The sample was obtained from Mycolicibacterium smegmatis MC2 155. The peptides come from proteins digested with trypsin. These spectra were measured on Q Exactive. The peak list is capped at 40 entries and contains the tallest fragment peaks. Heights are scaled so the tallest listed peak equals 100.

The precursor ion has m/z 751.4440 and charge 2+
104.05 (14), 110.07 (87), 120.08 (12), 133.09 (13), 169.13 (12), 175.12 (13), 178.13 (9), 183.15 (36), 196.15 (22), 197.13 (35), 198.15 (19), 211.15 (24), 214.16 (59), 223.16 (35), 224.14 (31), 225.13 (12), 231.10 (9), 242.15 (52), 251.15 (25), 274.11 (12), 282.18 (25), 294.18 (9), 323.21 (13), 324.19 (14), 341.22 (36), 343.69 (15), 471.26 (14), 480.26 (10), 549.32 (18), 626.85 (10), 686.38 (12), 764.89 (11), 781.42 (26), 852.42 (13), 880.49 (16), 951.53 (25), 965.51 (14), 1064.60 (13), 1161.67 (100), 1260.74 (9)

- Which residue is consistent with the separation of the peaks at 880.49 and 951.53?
  That is a gap of 71.04, so it matches alanine (A) (residue mass 71.04).

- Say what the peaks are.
  120.08 immonium F, 169.13 int(VP-CO), 175.12 y1, 183.15 int(PL-CO), 197.13 int(VP), 211.15 int(PL), 214.16 a2, 224.14 b2-H2O, 225.13 b2-NH3, 242.15 b2, 282.18 int(PLA), 323.21 b3-H2O, 324.19 b3-NH3, 341.22 b3, 781.42 y7, 880.49 y8, 951.53 y9, 1161.67 y11, 1260.74 y12

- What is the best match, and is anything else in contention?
  * QLVPLAVSAFLTSR, 0.99